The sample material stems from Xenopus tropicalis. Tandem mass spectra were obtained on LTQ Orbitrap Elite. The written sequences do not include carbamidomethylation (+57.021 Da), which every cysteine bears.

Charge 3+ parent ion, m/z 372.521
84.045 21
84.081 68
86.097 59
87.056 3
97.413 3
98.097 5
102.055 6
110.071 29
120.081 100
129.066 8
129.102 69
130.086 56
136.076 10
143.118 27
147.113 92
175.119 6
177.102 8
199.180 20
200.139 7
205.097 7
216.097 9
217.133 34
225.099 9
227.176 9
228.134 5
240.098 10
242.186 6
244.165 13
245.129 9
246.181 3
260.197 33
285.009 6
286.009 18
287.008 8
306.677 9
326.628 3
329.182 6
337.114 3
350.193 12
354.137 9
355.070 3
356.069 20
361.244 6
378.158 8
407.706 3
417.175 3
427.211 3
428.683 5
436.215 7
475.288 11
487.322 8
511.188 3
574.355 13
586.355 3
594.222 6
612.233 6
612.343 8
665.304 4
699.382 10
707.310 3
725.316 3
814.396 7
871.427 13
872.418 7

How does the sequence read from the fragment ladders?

Precursor record: m/z 372.521 | charge 3+ | neutral mass 1114.541 Da.

Stepping through the y ions from the C-terminus, beginning from water plus a proton (19.018):
y1 147.113: +128.095 = K
y2 260.197: +113.084 = L/I
y3 361.244: +101.047 = T
y4 475.288: +114.044 = N
y5 612.343: +137.055 = H
y6 699.382: +87.039 = S
y7 814.396: +115.014 = possibly D
y8 871.427: +57.031 = G
MH+ exceeds the last y ion by 244.12, corresponding to tentatively F + P, or L/I + M, order unknown

b ladder from the N-terminus, baseline proton = 1.007:
b2 245.129: +244.122 = tentatively F + P, or L/I + M, order unknown
b4 417.175: +172.046 = tentatively D + G, order unknown

So far the sequence reads (244.122 Da)G(115.014 Da)SHNTLK, with masses in place of the unread parts. I and L are not distinguished.

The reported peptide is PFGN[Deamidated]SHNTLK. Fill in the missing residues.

Gap 244.122 -> PF (244.121)
Gap 115.014 -> N[Deamidated] (115.027)
Calculated mass 1114.541 Da; observed 1114.541 Da.

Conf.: almost certain, 99%
Annotation: y1 (147.113), y2 (260.197), y3 (361.244), y4 (475.288), y5 (612.343), y5²⁺ (306.677), y6 (699.382), y6²⁺ (350.193), y7 (814.396), y7²⁺ (407.706), y8 (871.427), y8²⁺ (436.215), b2 (245.129), b4 (417.175), b7²⁺ (378.158), b8²⁺ (428.683), y1-H2O (129.102), y1-NH3 (130.086), y2-H2O (242.186), y8-H2O²⁺ (427.211), a2 (217.133), internal-FG-CO (177.102), internal-FG (205.097), internal-NT (216.097), internal-SH (225.099), internal-NTL (329.182), imm(K-NH3) (84.081), imm(L/I) (86.097), imm(N) (87.056), imm(H) (110.071), imm(F) (120.081), y8 M+1 (872.418)